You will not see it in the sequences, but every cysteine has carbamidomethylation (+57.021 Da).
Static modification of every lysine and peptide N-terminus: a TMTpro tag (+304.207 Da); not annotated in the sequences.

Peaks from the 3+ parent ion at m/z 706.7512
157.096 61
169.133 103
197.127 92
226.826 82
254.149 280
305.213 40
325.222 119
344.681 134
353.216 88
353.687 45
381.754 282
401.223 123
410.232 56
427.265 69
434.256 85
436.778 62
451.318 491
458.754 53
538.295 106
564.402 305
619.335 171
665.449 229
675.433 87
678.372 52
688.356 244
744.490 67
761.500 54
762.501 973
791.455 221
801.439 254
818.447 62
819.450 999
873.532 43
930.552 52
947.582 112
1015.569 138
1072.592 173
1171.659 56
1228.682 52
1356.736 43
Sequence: EGQSLPVGVGQPTLK
Estimated probability: 0.99
Next best: none close
Modified residues: only the fixed ones | Chemical formula: C82[13C]14H162N20[15N]4O28 | Calculated monoisotopic mass: 2117.2341 Da | Precursor error: -1.1 ppm | Intensity explained: 86% | Cleavages seen: 11 of 14 | Measured neutral mass: 2117.232 Da | Stretches of unproven order: G2-Q3, S4-L5, P6-V7
Peak assignments:
157.096 61 int(VG)
169.133 103 int(PV-CO)
197.127 92 int(PV)
226.826 82 none
254.149 280 int(PVG)
305.213 40 cleaved tag
325.222 119 none
344.681 134 none
353.216 88 int(PVGV)
353.687 45 none
381.754 282 y4²⁺
401.223 123 none
410.232 56 none
427.265 69 none
434.256 85 b1
436.778 62 y5-H2O²⁺
451.318 491 y1
458.754 53 none
538.295 106 int(PVGVGQ)
564.402 305 y2
619.335 171 b3
665.449 229 y3
675.433 87 none
678.372 52 none
688.356 244 b4-H2O
744.490 67 y4-H2O
761.500 54 none
762.501 973 y4
791.455 221 a5
801.439 254 b5-H2O
818.447 62 none
819.450 999 b5
873.532 43 y5-NH3
930.552 52 y6-NH3
947.582 112 y6
1015.569 138 b7
1072.592 173 b8
1171.659 56 b9
1228.682 52 b10
1356.736 43 b11

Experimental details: Peptides were produced with trypsin as the protease. The instrument used was Orbitrap Fusion Lumos.